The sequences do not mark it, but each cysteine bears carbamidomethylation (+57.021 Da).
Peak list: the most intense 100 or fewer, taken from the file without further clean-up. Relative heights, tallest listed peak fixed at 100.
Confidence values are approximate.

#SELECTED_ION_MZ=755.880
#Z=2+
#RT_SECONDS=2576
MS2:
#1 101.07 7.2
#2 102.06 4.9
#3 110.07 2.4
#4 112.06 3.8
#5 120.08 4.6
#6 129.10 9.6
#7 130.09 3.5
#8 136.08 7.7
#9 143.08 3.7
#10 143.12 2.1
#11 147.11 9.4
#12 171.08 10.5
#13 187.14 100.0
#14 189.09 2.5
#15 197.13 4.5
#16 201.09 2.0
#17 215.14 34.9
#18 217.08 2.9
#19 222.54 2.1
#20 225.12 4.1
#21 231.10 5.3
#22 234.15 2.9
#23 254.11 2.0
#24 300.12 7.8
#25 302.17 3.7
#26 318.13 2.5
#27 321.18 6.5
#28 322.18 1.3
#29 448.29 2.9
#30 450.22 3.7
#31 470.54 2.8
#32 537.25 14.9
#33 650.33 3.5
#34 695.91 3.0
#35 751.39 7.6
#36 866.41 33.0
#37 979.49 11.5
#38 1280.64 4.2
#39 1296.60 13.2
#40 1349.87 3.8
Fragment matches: 147.11 -> y_1 +K, 234.15 -> y_2 +S, 321.18 -> y_3 +S, 450.22 -> y_4 +E, 537.25 -> y_5 +S, 650.33 -> y_6 +L, 751.39 -> y_7 +T, 866.41 -> y_8 +D, 979.49 -> y_9 +I, 1296.60 -> y_12 +STE, 215.14 -> b_2 +TL, 302.17 -> b_3 +S, 129.10 -> y_1-H2O, 130.09 -> y_1-NH3, 197.13 -> b_2-H2O, 187.14 -> a_2, 171.08 -> int. ST-H2O, 189.09 -> int. ST, 217.08 -> int. DT, 231.10 -> int. TE, 300.12 -> int. STE-H2O, 318.13 -> int. STE, 102.06 -> imm(E), 322.18 -> y_3 13C
Candidate peptides:
* TLSTEIDTLSESSK 99%
Elemental formula: C62H107N15O28
Matched intensity: 84%
Bond coverage: 11 of 13
Protein match: Methyl-accepting chemotaxis protein (TPE_0963, S6A899)
Protein positions: 561-574
Observed mass: 1509.745 Da
Order not shown by the fragments: T1-L2, T4-E5

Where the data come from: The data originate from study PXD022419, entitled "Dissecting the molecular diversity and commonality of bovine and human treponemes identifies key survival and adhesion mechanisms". Experimental condition: organism: Treponema pedis; material: cell pellet. The digestion used trypsin. MS used: Q Exactive.